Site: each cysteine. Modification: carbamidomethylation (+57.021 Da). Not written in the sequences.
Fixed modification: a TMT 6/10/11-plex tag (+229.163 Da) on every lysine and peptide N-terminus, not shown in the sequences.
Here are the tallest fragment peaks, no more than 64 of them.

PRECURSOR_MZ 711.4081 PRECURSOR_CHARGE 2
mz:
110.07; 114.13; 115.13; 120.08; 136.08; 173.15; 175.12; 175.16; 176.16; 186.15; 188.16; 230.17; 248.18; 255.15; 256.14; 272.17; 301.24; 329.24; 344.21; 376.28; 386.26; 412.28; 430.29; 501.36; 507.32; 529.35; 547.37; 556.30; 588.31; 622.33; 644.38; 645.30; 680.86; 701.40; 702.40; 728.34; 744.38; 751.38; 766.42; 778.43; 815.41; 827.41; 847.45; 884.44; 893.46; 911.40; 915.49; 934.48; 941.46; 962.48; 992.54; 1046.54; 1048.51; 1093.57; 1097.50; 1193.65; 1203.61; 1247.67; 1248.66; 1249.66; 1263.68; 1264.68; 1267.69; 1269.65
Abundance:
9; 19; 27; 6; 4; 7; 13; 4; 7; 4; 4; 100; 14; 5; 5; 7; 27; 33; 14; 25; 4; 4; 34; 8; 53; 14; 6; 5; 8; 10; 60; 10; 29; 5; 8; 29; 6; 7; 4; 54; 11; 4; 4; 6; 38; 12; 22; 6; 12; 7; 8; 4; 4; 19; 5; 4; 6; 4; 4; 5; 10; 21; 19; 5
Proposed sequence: VTVN(deam)GVDMK 99%
PTMs: deamidation on N4
Formula: C56[13C]8H110N12[15N]2O19S
Calculated mass: 1420.8001 Da
Matched intensity: 55%
Cleavages seen: 7 of 8
Protein match: IgGFc-binding protein (FCGBP, Q9Y6R7)
Observed mass: 1420.802 Da
Order taken from the database: V6-D7
Fragment assignments: 230.17 (intact tag) | 644.38 (b4) | 778.43 (y5) | 507.32 (y2) | 893.46 (y6) | 430.29 (b2) | 329.24 (b1) | 301.24 (a1) | 376.28 (y1) | 915.49 (b7) | 1093.57 (y8) | 529.35 (b3) | 501.36 (a3) | 992.54 (y7) | 702.40 (p-H2O^2) | 701.40 (b5) | 1046.54 (b8) | 412.28 (b2-H2O)

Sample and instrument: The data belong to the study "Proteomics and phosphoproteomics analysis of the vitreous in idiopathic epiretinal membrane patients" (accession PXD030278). Sample source (organism): Homo sapiens. Sample details: material: vitreous humor. Proteolytic enzyme: trypsin. The measurements used Orbitrap Exploris 480 as the mass spectrometer and HCD for fragmentation.